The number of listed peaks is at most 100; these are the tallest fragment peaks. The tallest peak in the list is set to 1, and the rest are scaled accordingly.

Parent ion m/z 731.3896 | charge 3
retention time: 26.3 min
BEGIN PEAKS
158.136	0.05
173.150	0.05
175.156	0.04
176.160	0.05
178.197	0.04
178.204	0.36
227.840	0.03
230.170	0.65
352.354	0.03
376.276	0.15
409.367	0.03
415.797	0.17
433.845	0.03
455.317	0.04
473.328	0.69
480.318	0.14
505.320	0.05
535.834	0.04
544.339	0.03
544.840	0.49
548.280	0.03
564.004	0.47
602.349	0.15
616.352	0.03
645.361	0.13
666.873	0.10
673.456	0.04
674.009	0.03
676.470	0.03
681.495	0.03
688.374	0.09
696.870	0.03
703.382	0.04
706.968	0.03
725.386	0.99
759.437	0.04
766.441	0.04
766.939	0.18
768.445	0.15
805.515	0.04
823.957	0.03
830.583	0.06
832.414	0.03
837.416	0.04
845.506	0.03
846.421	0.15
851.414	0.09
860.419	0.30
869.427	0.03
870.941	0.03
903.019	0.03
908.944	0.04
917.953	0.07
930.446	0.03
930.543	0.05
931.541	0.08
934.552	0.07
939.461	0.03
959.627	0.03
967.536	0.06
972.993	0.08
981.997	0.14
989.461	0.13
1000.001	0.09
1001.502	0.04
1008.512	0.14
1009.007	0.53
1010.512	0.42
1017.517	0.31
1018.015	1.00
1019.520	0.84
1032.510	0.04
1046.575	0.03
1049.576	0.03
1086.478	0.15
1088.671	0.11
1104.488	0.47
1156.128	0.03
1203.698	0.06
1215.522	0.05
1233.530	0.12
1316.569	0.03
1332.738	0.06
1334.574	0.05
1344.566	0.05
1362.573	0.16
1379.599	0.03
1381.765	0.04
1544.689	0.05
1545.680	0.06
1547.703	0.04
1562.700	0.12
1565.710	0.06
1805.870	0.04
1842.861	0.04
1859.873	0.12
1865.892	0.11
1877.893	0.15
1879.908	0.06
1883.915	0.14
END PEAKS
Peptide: EEEDK[TMT6plex]EDEEK[TMT6plex]PK[TMT6plex] (99%)
Precursor mass error: +0.2 ppm
Source protein: Heat shock protein HSP 90-beta (Hsp90ab1, P11499)
Location: 238-249
Observed mass: 2191.147 Da
Identified fragments: y1 +K[TMT6plex] 376.276; y2 +P 473.328; y3 +K[TMT6plex] 830.583; y3²⁺ 415.797; y4 +E 959.627; y4²⁺ 480.318; y5 +E 1088.671; y5²⁺ 544.840; y6 +D 1203.698; y6²⁺ 602.349; y7 +E 1332.738; y7²⁺ 666.873; y8²⁺ +K[TMT6plex] 845.506; y9²⁺ +D 903.019; y10²⁺ +E 967.536; y10³⁺ 645.361; y11³⁺ +E 688.374; b5 860.419; b6 +E 989.461; b7 +D 1104.488; b8 +E 1233.530; b9 +E 1362.573; b11²⁺ +K[TMT6plex]P 908.944; y2-H2O 455.317; y5-H2O²⁺ 535.834; b7-H2O 1086.478; b8-H2O 1215.522; b9-H2O 1344.566; b10-H2O²⁺ 851.414; a9 1334.574; p-H2O³⁺ 725.386; internal EEK[TMT6plex] 616.352; cleaved tag 230.170

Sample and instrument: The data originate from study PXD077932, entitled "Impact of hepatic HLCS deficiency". Sampled organism(s): Mus musculus. Sample conditions: run type: fraction series; material: liver; genotype: Hlcs floxed; time: 24 h fasted; tmt mix: eGFP-injected control and iCre-injected Hlcs liver knockout; fraction: 7. Digestion: trypsin. Spectra were acquired by HCD fragmentation; the instrument was Orbitrap Fusion Lumos.